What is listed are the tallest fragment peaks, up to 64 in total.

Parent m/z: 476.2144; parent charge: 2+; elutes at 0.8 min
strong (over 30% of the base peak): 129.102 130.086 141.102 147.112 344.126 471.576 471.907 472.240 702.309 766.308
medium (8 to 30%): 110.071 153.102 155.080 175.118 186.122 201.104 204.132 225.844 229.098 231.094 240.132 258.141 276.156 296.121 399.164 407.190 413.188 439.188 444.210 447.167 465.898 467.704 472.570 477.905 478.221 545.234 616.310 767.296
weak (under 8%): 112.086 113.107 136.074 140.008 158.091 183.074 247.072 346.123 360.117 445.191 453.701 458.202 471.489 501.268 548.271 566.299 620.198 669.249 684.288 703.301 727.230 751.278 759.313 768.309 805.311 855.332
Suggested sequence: [Carbamidomethyl]-KPM[Oxidation]DMEK 55%; or K[Carbamidomethyl]PM[Oxidation]DMEK 35%
Same sequence; the site is what is uncertain.
Source protein: Protein polybromo-1 (PBRM1, Q86U86) | Residues: 702-708 | Species: Homo sapiens | Neutral mass: 950.414 Da
Interpreted peaks, assuming the first: 129.102: y1-H2O+; 130.086: y1-NH3+; 147.112: y1+; 186.122: b1+; 258.141: y2-H2O+; 276.156: y2+; 407.190: y3+; 413.188: b3-NH3+; 444.210: prec-CH4SO++; 467.704: prec-NH3++; 545.234: b4+; 669.249: y5+; 702.309: y6-CH4SO+; 766.308: y6+; 805.311: b6+

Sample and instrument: The sample was prepared from Homo sapiens. Sample details: strain: Expi293F; material: purified recombinant PBAF complex bound to acetylated nucleosome; treatment: DSS cross-linking with ADP-BeF3. Proteins were digested with trypsin. Mass spectrometer Q Exactive, fragmentation HCD.